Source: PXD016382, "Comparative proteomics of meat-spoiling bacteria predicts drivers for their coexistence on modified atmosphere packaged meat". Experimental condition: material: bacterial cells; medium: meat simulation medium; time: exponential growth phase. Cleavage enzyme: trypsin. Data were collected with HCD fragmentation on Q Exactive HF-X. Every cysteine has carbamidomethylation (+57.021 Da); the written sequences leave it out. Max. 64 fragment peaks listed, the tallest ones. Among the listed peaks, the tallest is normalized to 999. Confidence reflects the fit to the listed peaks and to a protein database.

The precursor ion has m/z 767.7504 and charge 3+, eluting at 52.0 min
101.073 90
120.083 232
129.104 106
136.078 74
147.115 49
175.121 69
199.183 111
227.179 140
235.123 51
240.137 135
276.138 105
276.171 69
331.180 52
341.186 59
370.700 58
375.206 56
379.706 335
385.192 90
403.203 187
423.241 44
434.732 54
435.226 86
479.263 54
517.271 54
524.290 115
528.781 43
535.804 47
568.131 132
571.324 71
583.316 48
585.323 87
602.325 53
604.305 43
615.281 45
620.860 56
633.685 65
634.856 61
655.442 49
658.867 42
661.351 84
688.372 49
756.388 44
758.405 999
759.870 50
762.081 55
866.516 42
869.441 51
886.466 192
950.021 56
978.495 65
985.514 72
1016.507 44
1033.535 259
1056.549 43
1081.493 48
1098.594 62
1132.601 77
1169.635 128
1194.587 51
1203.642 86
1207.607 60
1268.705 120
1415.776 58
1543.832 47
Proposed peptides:
  [-17.0265]-QKYPDKEIIAVFQPHTFTR (98%)
Precursor error: +14.8 ppm
Intensity explained: 81%
Cleavages seen: 14 of 18
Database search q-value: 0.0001
Peak identities: y1 (175.121), y2 (276.171), y3 (423.241), y4 (524.290), y5 (661.351), y5²⁺ (331.180), y6 (758.405), y6²⁺ (379.706), y7 (886.466), y8 (1033.535), y8²⁺ (517.271), y9 (1132.601), y10 (1203.642), y10²⁺ (602.325), y11²⁺ (658.867), y16²⁺ (950.021), y16³⁺ (633.685), b2 (240.137), b3 (403.203), b5 (615.281), b8 (985.514), b9 (1098.594), b10 (1169.635), b10²⁺ (585.323), b11 (1268.705), b11²⁺ (634.856), b12 (1415.776), b13 (1543.832), y6-H2O²⁺ (370.700), y7-NH3 (869.441), y7-H2O²⁺ (434.732), y7-NH3²⁺ (435.226), y8-NH3 (1016.507), b3-H2O (385.192), a3 (375.206), II-CO internal (199.183), II internal (227.179), PH internal (235.123), FQ internal (276.138), PDK internal (341.186), PDKEI internal (583.316), Imm-Q (101.073), Imm-F (120.083), Imm-Y (136.078)